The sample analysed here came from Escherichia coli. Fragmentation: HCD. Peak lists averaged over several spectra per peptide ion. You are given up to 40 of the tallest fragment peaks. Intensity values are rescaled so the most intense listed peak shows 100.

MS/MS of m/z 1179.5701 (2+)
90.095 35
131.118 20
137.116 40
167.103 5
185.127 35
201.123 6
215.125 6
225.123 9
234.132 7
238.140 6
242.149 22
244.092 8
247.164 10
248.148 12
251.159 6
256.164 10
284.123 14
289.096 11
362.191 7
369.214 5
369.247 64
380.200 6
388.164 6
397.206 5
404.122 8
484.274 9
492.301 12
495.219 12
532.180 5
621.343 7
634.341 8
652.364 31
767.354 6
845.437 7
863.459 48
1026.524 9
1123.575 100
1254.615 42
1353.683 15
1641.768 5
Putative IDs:
  LQKNEC(cam)QVM(cam)PYPNPADIAR(cam) 0.55
  other 0.45
Peaks accounted for:
242.149: b2
484.274: b4
225.123: b2-NH3
1641.768: b13-H2O